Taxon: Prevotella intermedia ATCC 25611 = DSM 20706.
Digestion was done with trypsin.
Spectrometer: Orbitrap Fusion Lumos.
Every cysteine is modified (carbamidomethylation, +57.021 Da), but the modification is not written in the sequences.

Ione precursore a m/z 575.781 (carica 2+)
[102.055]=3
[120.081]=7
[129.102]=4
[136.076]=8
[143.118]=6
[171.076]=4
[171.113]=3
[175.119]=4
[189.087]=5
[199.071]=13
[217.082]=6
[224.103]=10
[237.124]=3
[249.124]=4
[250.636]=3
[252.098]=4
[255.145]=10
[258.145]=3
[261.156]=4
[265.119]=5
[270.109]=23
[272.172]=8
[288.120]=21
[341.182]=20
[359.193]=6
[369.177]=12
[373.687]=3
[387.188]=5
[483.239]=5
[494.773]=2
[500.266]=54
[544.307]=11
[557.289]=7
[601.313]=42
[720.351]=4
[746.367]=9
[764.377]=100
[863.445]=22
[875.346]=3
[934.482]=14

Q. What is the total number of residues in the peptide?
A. The peptide is 10 residues long.

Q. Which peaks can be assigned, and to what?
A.
175.119 y1
272.172 y2
500.266 y4
601.313 y5
764.377 y6
863.445 y7
934.482 y8
217.082 b2
288.120 b3
387.188 b4
255.145 y2-17
483.239 y4-17
746.367 y6-18
373.687 y6-18(2+)
199.071 b2-18
270.109 b3-18
369.177 b4-18
102.055 a1
189.087 a2
359.193 a4
143.118 AV-28 internal
171.113 AV internal
237.124 YT-28 internal
258.145 SAV internal
265.119 YT internal
136.076 immonium Y

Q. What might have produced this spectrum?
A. ESAVYTPMPR
Posterior probability: 0.99

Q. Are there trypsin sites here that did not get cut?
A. No missed cleavages.

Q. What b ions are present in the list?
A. b2, b3 and b4.

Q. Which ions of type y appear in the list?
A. y1, y2, y4, y5, y6, y7 and y8.

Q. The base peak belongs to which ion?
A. Assignment for m/z 764.377: y6, i.e. the last 6 residues (YTPMPR), charge 1+.